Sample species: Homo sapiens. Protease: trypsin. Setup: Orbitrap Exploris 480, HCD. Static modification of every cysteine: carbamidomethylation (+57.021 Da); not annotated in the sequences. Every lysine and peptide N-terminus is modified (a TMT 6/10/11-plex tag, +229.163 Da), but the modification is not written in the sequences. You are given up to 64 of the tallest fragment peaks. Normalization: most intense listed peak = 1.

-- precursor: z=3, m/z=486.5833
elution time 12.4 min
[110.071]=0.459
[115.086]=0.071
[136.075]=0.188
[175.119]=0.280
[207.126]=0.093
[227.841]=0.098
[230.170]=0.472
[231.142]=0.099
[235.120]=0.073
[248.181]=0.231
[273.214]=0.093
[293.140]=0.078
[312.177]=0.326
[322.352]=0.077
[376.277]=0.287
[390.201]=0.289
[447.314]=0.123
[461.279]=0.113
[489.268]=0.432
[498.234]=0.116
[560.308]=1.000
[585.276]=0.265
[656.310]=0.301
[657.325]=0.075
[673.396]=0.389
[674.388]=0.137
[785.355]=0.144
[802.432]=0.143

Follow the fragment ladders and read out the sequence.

For the precursor at m/z 486.5833 in charge state 3+, the neutral mass is 1456.728 Da.

y series (read from the C-terminus; start 19.018, water plus a proton):
y1 175.119: +156.101 = R
y2 312.177: +137.058 = H
y 585.276: +273.099 = maybe C(+57.02) + L/I, or S + W; order not shown
y 656.310: +71.034 = A
y 785.355: +129.045 = E
Delta (MH+ - last y): 672.38 = a gap that this step does not resolve

Here is the b series, read from the N-terminus and starting from a proton (1.007):
b1 390.201: +389.194 = C(+57.02) with the terminal +229.16
b2 489.268: +99.067 = V
b3 560.308: +71.040 = A
b4 673.396: +113.088 = L/I
b5 802.432: +129.036 = E

The steps fix CVALEA[gap 273.099]HR, where a mass stands for residues that they leave open. I and L are not distinguished.

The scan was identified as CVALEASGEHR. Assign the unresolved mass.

SGE accounts for the 273.099 gap (calc. 273.096).
Peptide mass: 1456.730 Da (calculated).

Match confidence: very high, 99%
Peak annotations:
y1 +R: 175.119
y2 +H: 312.177
y5 +SGE: 585.276
y5^2: 293.140
y6 +A: 656.310
y7 +E: 785.355
b1 +C: 390.201
b2 +V: 489.268
b3 +A: 560.308
b4 +L: 673.396
b5 +E: 802.432
a2: 461.279
imm(H): 110.071
cleaved tag: 230.170